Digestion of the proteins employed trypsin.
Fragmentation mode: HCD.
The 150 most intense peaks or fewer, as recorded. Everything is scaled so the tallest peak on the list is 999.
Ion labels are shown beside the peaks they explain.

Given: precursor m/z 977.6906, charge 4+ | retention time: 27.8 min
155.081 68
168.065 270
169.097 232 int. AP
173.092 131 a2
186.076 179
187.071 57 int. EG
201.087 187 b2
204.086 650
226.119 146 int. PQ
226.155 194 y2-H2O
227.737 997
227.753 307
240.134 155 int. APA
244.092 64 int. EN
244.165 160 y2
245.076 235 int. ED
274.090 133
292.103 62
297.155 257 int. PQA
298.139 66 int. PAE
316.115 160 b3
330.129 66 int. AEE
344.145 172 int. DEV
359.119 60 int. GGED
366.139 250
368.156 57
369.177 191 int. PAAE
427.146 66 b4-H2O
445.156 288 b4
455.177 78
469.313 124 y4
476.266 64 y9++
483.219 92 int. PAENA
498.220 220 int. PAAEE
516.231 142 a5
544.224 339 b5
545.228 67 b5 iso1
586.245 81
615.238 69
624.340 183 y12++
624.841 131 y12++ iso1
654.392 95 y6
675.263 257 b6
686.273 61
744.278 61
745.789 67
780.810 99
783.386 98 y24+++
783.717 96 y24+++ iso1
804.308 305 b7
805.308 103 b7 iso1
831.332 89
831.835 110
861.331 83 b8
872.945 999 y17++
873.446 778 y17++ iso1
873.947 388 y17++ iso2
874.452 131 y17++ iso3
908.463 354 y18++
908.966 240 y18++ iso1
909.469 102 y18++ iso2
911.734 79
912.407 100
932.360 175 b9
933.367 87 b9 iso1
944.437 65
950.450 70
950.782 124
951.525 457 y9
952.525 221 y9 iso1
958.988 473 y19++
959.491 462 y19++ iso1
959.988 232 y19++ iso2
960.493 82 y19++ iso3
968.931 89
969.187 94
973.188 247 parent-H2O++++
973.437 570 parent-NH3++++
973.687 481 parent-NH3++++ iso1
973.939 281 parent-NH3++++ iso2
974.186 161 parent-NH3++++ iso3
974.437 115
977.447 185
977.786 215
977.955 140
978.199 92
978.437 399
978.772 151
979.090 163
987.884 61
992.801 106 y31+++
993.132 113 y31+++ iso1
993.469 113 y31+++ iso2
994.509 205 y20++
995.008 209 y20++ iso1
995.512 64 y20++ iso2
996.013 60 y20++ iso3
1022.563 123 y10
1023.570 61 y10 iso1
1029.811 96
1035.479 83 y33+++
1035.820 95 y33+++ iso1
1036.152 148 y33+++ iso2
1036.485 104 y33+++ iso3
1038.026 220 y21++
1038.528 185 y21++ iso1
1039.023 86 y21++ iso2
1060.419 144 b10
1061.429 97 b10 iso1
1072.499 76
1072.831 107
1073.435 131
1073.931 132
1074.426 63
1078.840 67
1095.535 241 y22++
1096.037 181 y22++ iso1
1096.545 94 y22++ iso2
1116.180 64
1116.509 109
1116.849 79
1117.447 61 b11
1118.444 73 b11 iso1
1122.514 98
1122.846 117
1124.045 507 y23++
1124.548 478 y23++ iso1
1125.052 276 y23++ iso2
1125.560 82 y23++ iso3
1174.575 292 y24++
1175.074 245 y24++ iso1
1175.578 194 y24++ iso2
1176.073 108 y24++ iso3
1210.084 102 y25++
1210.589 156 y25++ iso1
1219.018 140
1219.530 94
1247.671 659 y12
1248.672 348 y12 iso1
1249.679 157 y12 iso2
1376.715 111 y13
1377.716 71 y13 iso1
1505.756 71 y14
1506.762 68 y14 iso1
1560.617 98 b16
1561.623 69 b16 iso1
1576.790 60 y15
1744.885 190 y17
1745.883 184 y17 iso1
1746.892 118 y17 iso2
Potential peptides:
- AEDEVMEGAQGGEDAATGDSATAPAAEEPQAPAENAPKPK	very high, 99%
Molecular formula: C160H251N45O67S | Precursor mass error: -0.1 ppm | Intensity explained: 73% | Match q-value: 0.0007 | Precursor neutral mass: 3906.733 Da | Order taken from the database: A1-E2, G12-A15, P24-A25, P29-Q30, P32-E34, N35-A36, P37-K38, P39-K40